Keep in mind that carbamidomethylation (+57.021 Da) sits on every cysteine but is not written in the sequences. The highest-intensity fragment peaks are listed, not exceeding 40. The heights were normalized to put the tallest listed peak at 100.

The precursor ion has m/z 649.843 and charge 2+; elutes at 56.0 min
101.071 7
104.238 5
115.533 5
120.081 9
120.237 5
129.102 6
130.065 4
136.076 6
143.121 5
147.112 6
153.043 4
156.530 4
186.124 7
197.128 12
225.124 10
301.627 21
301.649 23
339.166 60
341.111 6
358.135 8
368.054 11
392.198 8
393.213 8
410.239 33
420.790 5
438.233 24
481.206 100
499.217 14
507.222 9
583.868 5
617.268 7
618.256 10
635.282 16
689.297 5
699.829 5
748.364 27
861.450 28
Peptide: (-17.03)-QLNVLIQDNMK
Estimated confidence: very high, 99%
Runners-up: -
Chemical formula: C56H95N15O18S | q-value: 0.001 | Neutral mass: 1297.671 Da | Order taken from the database: Q1-L2, N9-M10
Identified fragments:
339.166 b3
410.239 a4
861.450 y7
748.364 y6
438.233 b4
635.282 y5
197.128 a2
618.256 y5-17
225.124 b2
507.222 y4
358.135 internal QDN
392.198 y3
101.071 Imm-Q
617.268 y5-18
129.102 y1-18
147.112 y1

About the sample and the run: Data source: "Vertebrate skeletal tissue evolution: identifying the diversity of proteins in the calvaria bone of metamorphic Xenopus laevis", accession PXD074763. The sample analysed here came from Xenopus laevis. Proteins were digested with trypsin. Instrument = Q Exactive HF-X; fragmentation = HCD.